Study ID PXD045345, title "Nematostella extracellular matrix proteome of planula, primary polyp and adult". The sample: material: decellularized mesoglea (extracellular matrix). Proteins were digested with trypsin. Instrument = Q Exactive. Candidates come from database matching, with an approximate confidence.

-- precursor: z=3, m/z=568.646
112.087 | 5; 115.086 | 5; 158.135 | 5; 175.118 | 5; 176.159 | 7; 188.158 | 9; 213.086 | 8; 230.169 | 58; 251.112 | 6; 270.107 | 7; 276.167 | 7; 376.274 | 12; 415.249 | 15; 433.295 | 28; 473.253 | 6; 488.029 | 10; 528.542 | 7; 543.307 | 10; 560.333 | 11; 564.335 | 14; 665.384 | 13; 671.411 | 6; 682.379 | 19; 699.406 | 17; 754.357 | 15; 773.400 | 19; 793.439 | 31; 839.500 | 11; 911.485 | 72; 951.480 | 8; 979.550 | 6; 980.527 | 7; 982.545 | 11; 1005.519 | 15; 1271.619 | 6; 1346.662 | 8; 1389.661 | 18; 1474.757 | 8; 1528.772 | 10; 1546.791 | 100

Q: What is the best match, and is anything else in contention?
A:
#1 (tmt)-GGAQRPN(deam)GATMGK(tmt)	98%

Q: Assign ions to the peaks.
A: 376.274 -> y(1) | 433.295 -> y(2) | 564.335 -> y(3) | 665.384 -> y(4) | 793.439 -> y(6) | 1005.519 -> y(8) | 473.253 -> y(12)³⁺ | 415.249 -> b(3) | 543.307 -> b(4) | 699.406 -> b(5) | 911.485 -> b(7) | 1271.619 -> b(11) | 682.379 -> b(5)-NH3 | 951.480 -> b(8)-NH3 | 671.411 -> a(5) | 213.086 -> internal PN(deam) | 270.107 -> internal PN(deam)G | 112.087 -> R-NH3 immonium | 230.169 -> cleaved tag